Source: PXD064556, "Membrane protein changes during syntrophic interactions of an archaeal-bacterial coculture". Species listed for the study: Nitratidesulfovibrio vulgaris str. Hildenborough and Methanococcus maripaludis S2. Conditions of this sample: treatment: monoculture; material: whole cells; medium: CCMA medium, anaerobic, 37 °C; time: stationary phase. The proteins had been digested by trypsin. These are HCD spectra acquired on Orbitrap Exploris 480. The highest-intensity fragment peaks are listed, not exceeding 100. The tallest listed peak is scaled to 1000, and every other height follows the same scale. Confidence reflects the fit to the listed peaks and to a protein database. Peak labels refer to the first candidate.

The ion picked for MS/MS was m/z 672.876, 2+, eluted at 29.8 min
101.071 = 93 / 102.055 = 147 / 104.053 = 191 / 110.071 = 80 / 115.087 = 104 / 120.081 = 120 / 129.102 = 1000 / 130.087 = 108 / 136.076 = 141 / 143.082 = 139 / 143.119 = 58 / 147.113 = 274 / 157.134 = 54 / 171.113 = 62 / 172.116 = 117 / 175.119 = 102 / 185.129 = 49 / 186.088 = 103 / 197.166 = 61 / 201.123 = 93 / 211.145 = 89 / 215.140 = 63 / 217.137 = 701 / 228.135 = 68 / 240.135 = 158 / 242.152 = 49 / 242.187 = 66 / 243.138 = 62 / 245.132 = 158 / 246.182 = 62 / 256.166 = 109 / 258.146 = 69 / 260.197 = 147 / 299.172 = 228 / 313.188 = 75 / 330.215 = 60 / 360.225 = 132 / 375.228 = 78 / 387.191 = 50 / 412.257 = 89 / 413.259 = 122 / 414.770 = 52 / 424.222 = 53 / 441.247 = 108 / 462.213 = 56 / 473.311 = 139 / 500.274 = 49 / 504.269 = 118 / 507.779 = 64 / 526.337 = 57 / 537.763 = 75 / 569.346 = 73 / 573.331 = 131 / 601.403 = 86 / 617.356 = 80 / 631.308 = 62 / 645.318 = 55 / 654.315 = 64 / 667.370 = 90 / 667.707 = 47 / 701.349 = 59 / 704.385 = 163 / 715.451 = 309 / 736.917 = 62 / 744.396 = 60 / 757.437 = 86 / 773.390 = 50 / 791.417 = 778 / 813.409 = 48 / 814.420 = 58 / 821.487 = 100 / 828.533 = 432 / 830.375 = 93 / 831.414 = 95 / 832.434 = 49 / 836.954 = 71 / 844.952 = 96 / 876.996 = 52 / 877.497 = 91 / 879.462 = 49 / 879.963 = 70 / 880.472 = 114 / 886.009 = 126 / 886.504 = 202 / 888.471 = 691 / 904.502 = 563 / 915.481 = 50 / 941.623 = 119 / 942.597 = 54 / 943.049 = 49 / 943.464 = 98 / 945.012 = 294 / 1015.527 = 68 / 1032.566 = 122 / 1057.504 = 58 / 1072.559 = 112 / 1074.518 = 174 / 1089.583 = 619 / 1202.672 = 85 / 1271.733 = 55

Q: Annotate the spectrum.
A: 101.07 = Q immonium, 102.06 = E immonium, 115.09 = a2, 129.10 = y1-H2O, 130.09 = y1-NH3, 143.08 = b2, 147.11 = y1, 242.15 = int(ALG), 242.19 = y2-H2O, 256.17 = b3, 260.20 = y2, 299.17 = int(LGQ), 313.19 = b4, 375.23 = y3, 412.26 = int(LGQI), 424.22 = b5-NH3, 441.25 = b5, 504.27 = y4, 507.78 = y9-H2O(2+), 617.36 = y5, 704.39 = y6, 791.42 = y7, 904.50 = y8, 1015.53 = y9-NH3, 1032.57 = y9, 1072.56 = y10-NH3, 1089.58 = y10, 1202.67 = y11

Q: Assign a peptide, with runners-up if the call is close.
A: AALGQISSIEDLK, probability 0.99

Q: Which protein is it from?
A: ADP-specific phosphofructokinase (pfkC, Q6LXQ3, Methanococcus maripaludis), residues 380 to 392.

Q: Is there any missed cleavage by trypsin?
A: No site was missed.

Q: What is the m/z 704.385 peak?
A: What appears at m/z 704.385 is y6, namely the last 6 residues (SIEDLK), charge 1+.